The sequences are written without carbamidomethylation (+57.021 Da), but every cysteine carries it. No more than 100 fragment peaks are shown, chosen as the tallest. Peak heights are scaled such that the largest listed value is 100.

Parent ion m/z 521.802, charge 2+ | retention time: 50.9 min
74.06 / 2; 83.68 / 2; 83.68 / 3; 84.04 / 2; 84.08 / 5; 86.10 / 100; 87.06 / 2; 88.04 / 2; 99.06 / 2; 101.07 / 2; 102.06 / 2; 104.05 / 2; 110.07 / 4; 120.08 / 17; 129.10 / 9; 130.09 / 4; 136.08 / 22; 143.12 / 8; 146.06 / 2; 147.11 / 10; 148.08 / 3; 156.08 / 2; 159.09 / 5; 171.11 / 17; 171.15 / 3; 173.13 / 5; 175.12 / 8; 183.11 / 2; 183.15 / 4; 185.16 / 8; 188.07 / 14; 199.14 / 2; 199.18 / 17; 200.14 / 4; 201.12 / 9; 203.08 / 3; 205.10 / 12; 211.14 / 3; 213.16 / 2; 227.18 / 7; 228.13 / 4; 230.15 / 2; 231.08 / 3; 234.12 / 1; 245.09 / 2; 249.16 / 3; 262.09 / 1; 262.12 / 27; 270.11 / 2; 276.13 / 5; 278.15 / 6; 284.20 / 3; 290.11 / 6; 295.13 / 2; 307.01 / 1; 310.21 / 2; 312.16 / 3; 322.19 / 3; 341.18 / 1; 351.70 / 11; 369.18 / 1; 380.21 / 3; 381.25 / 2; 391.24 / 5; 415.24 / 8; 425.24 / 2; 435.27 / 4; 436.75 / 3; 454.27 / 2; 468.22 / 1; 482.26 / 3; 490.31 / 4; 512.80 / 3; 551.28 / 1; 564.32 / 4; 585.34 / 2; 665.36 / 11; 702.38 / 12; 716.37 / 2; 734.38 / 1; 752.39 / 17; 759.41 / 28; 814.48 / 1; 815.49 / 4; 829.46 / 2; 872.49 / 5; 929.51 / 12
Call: LGLGPDVLMK
Estimated confidence: 0.99
Modifications: none | Monoisotopic mass: 1041.5893 Da | Organism: Psylliodes chrysocephalus | Order not fixed by the main ion series: P5-D6
Peak assignments: 84.08 K-NH3 immonium; 86.10 L/I immonium; 88.04 D immonium; 104.05 M immonium; 129.10 y1-H2O; 130.09 y1-NH3; 143.12 a2; 147.11 y1; 171.11 b2; 185.16 int(VL-CO); 213.16 int(VL); 228.13 int(GLG); 270.11 int(GPD); 278.15 y2; 284.20 b3; 312.16 int(PDV); 351.70 y6++; 369.18 int(GPDV); 380.21 y7++; 391.24 y3; 436.75 y8++; 490.31 y4; 512.80 p-H2O++; 702.38 y6; 759.41 y7; 872.49 y8; 929.51 y9

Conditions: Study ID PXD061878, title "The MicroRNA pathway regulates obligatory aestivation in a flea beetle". Sample: Psylliodes chrysocephalus. Recorded for this sample: material: whole body, adult females (pool of 4). Peptides were produced with trypsin as the protease. MS2 spectra: HCD, acquired on Q Exactive.